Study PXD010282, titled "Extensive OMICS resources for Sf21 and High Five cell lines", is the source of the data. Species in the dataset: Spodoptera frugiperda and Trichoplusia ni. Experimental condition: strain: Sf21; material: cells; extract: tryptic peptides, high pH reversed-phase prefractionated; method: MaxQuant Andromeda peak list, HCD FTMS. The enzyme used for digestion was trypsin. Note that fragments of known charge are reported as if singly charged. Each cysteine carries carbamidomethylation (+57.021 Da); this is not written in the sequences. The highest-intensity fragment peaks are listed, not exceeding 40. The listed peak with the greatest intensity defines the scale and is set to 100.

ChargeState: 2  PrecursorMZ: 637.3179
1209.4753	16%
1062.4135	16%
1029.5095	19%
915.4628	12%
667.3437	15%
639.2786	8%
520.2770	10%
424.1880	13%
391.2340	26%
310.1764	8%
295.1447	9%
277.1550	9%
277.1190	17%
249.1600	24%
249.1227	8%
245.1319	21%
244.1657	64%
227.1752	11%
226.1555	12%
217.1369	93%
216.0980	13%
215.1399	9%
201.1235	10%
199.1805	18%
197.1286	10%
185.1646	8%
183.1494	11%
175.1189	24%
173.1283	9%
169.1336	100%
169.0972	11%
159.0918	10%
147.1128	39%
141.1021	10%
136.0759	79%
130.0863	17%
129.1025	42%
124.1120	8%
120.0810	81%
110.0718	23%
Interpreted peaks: y1 147.1128, y2 244.1657, y3 391.2340, y4 520.2770, y5 667.3437, y7 915.4628, y8 1029.5095, b2 245.1319, y1-H2O 129.1025, y1-NH3 130.0863, y2-H2O 226.1555, a2 217.1369, int. NT 216.0980, int. TF 249.1227, int. FE 277.1190, int. FF 295.1447, int. FFE 424.1880, imm(F) 120.0810
Rank 1: IMNTFFEFPK
Chance of being right: 0.99
Next best: none in contention
PTMs: none; Molecular formula: C62H88N12O15S; Theoretical neutral mass: 1272.6213 Da; Matched intensity: 54%; Bond coverage: 7 of 9; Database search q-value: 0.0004; Measured neutral mass: 1272.621 Da